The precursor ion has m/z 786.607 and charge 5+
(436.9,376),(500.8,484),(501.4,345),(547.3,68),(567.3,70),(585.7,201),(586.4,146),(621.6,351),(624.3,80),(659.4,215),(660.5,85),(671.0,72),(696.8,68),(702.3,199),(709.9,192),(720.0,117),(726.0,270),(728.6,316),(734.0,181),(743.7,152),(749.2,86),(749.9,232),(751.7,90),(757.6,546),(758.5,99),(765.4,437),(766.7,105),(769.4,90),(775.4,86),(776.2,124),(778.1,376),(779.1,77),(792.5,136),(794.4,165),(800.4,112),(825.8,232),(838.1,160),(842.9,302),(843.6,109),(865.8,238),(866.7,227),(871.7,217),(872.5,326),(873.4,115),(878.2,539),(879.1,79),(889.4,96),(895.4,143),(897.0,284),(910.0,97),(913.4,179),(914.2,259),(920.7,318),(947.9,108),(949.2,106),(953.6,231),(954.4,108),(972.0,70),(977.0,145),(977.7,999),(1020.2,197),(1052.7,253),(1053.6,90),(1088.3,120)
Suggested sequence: (-17.03)-QVHDEEVAELLATLQASSQAAAEVDVAVAKPDLTSALR
How sure: firm
Alternatives: none found
Formula: C169H278N46O61 | Monoisotopic mass: 3928.0066 Da | Matched intensity: 34% | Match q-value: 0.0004
Identified fragments: 436.9 y8++ | 500.8 y9++ | 547.3 y5 | 567.3 b10++ | 621.6 y12++ | 659.4 b12++ | 671.0 y13++ | 709.9 b13++ | 728.6 y14++ | 757.6 y23+++ | 775.4 y7 | 778.1 y15++ | 872.5 y8 | 878.2 y17++ | 949.2 y19++ | 1052.7 b20++ | 1088.3 b21++

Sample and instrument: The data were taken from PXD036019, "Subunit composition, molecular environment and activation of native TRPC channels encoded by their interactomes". Species in the dataset: Mus musculus and Rattus norvegicus. Sample conditions: material: brain plasma membrane-enriched fraction; extract: solubilised in ComplexioLyte CL-91. Peptides were generated by digestion with trypsin. Peptide fragmentation: CID. Fragment masses are of low resolution, good to about 0.5 m/z.